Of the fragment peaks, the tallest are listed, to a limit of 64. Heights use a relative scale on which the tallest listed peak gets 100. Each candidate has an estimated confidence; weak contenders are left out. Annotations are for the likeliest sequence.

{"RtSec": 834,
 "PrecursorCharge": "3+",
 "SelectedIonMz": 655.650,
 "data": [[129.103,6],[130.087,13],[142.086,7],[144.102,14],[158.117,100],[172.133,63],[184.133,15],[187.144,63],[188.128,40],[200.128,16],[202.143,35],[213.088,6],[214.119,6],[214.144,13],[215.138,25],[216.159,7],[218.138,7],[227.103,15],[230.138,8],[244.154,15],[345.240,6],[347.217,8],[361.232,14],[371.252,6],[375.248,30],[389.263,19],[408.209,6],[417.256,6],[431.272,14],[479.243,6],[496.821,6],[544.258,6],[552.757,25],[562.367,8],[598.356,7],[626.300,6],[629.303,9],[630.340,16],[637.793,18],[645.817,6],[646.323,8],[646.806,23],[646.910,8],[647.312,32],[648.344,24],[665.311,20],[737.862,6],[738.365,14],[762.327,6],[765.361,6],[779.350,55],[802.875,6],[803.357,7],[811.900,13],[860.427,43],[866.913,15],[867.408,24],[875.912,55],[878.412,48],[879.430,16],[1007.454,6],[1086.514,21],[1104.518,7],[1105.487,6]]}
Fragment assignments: 779.350 (y7) | 875.912 (y16^2+) | 878.412 (y8) | 860.427 (b8) | 647.312 (y6-H2O) | 552.757 (y10^2+) | 867.408 (y16-NH3^2+) | 648.344 (b6) | 1086.514 (b10) | 665.311 (y6) | 630.340 (b6-H2O) | 866.913 (y16-H2O^2+) | 130.087 (y1-NH3) | 1104.518 (y10) | 544.258 (y10-NH3^2+) | 408.209 (y4) | 129.103 (y1-H2O) | 1007.454 (y9) | 214.119 (b2) | 479.243 (b9^2+) | 762.327 (y7-NH3)
Peptide matches:
#1 VNPHSLPDPEVNEQSSSK at M+1 (probable, 90%)
Chemical formula: C82H130N24O32 | Calculated monoisotopic mass: 1962.9283 Da | Backbone bonds with an ion: 8 of 17 | Protein: Ribonucleases P/MRP protein subunit POP1 (POP1, Q99575) | Species: Homo sapiens

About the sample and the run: Sample source (organism): Homo sapiens. Proteins were cut into peptides with trypsin. Fragmentation method: HCD.